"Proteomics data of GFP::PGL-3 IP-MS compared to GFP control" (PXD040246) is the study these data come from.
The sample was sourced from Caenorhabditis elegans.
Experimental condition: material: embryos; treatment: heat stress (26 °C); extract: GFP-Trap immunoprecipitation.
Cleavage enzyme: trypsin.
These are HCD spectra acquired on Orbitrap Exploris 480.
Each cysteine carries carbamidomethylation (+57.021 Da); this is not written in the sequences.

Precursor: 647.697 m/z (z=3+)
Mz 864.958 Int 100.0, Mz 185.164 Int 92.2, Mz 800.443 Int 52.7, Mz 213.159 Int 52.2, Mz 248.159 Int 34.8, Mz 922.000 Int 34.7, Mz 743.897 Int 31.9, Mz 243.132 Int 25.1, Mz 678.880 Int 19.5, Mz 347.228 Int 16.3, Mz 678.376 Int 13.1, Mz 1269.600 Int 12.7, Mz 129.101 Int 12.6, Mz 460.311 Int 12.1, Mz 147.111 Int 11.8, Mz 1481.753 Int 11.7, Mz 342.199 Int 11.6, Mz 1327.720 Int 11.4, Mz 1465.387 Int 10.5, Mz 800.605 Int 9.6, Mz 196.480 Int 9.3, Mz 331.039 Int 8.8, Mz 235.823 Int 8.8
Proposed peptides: {"VLELMSRPTPELDLVTK": "firm, 99%"}
Modified residues: none
Chemical formula: C86H149N21O27S
Calculated monoisotopic mass: 1940.0652 Da
Bonds covered: 8 of 16
Taxon: Caenorhabditis elegans
Interpreted peaks:
147.11 → y(1) +K
248.16 → y(2) +T
347.23 → y(3) +V
460.31 → y(4) +L
678.38 → y(12)(2+)
743.90 → y(13)(2+) +M
800.44 → y(14)(2+) +L
864.96 → y(15)(2+) +E
213.16 → b(2) +VL
342.20 → b(3) +E
1481.75 → b(13)
129.10 → y(1)-H2O
185.16 → a(2)
243.13 → int(LE)
678.88 → y(12)(2+) 13C